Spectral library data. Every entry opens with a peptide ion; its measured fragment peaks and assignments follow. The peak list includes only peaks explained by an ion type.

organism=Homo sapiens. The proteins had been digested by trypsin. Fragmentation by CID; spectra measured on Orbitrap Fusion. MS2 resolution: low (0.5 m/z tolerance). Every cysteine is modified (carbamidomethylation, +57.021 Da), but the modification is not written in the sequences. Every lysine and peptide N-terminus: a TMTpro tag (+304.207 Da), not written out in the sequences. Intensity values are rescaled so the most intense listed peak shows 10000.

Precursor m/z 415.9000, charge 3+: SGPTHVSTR
(409.96,10000) <precursor-18^3>
(462.28,5322) <y4>
(392.66,5024) <b5^2>
(300.28,3223) <y5^2>
(363.19,3171) <y3>
(383.84,2742) <b5-18^2>
(399.39,2502) <y7^2>
(647.40,2434) <b4>
(442.24,1689) <b6^2>
(449.24,1236) <b2>
(463.23,1134) <y4 M+1>
(599.32,1004) <y5>
(364.34,968) <y3 M+1>
(629.36,703) <b4-18>
Chance of being right: 0.99